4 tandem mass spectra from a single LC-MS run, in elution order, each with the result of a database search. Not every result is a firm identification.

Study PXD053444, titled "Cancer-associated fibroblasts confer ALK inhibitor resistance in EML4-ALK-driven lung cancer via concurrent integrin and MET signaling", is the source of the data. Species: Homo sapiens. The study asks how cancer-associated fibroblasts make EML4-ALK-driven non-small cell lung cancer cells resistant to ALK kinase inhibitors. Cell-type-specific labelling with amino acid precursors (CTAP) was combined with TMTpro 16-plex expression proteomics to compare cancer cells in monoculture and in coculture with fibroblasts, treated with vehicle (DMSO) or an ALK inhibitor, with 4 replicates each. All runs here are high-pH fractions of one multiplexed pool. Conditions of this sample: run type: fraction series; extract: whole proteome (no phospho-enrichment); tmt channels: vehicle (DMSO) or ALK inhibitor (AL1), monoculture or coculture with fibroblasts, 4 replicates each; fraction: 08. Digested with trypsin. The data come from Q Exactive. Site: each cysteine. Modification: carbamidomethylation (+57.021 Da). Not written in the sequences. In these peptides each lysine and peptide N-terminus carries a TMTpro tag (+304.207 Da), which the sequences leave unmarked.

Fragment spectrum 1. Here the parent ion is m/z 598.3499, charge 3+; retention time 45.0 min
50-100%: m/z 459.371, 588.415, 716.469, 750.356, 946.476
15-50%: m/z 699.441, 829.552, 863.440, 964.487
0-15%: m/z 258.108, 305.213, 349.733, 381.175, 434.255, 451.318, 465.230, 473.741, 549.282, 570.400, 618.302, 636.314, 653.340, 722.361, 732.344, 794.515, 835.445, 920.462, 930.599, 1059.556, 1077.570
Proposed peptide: no peptide assigned
Precursor neutral mass: 1792.028 Da

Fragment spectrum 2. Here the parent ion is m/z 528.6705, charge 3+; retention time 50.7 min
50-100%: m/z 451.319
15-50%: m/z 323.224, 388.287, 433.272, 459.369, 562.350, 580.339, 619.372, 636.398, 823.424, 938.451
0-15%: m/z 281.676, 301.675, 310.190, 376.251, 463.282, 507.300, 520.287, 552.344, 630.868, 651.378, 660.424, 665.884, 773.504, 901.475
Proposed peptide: none found
Precursor neutral mass: 1582.990 Da

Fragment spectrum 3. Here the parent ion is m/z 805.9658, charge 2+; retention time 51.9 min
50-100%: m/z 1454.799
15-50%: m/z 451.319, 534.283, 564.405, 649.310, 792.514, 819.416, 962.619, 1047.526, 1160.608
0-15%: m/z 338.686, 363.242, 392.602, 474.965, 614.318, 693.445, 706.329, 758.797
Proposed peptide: DNDIRELK (0.50)
Precursor neutral mass: 1609.917 Da
Peak identities:
  1047.526 b6
  1160.608 b7
  451.319 y1
  962.619 y5
  564.405 y2
  649.310 b3
  534.283 b2
  693.445 y3

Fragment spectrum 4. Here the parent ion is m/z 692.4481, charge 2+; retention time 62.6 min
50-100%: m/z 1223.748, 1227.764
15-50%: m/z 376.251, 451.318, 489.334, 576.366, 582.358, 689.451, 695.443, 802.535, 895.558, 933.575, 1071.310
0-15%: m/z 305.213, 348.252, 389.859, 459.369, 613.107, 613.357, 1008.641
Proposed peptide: ALALM[+15.9949]IK (0.25) / AIAIM[+15.9949]LK (0.25)
These differ only by I and L, which have the same mass.
Precursor neutral mass: 1382.882 Da
Peak identities (first sequence):
  895.558 y5
  376.251 b1
  489.334 b2
  451.318 y1
  933.575 b6
  1008.641 y6
  348.252 a1
  305.213 cleaved tag